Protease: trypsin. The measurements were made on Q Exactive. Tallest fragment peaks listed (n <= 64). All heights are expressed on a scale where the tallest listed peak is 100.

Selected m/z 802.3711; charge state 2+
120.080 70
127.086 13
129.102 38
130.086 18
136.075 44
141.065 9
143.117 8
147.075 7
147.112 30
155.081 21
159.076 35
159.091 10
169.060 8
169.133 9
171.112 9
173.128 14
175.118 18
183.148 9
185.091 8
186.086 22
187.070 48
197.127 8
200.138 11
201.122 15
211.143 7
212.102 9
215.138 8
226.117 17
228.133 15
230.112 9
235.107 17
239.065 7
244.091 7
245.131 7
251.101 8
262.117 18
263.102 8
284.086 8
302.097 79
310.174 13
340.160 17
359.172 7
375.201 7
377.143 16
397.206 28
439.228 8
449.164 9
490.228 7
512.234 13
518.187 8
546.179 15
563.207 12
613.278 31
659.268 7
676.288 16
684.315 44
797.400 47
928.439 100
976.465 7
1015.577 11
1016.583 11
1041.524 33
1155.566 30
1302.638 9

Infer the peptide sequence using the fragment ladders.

The neutral mass calculated from the precursor m/z 802.3711 and charge 2+ is 1602.728 Da.

For the y series, read from the C-terminus and start from water plus a proton (19.018):
y1 147.112: +128.094 = K
y2 310.174: +163.062 = Y
y3 397.206: +87.032 = S
y4 512.234: +115.028 = D
y5 613.278: +101.044 = T
y6 684.315: +71.037 = A
y7 797.400: +113.085 = L/I
y8 928.439: +131.039 = M
y9 1041.524: +113.085 = L/I
y10 1155.566: +114.042 = N
y11 1302.638: +147.072 = F
Last y ion to MH+: 301.10 = tentatively D + W, order unknown

Starting from a proton (1.007), the b series reads from the N-terminus:
b(n) 187.070: +186.063 = tentatively W, or A + D, or E + G, order unknown
b(n) 302.097: +115.027 = D
b(n) 449.164: +147.067 = F
b(n) 563.207: +114.043 = N
b(n) 676.288: +113.081 = L/I

What the steps support is <gap 186.063>DFNLMLATDSYK; they leave the rest open. Read L as L or I.

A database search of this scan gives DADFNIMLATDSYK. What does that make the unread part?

186.063: DA, 186.064 by calculation
The peptide's calculated mass is 1602.724 Da.

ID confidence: 99%
Interpreted peaks:
- 120.080: imm F
- 129.102: y_1-18
- 130.086: y_1-17
- 136.075: imm Y
- 147.112: y_1
- 159.076: a_2
- 169.060: b_2-18
- 187.070: b_2
- 200.138: internal NI-28
- 228.133: internal NI
- 235.107: internal DF-28
- 245.131: internal IM
- 251.101: internal SY
- 262.117: internal FN
- 263.102: internal DF
- 284.086: b_3-18
- 302.097: b_3
- 310.174: y_2
- 359.172: internal NIM
- 375.201: internal FNI
- 377.143: internal DFN
- 397.206: y_3
- 449.164: b_4
- 490.228: internal DFNI
- 512.234: y_4
- 546.179: b_5-17
- 563.207: b_5
- 613.278: y_5
- 659.268: b_6-17
- 676.288: b_6
- 684.315: y_6
- 797.400: y_7
- 928.439: y_8
- 1041.524: y_9
- 1155.566: y_10
- 1302.638: y_11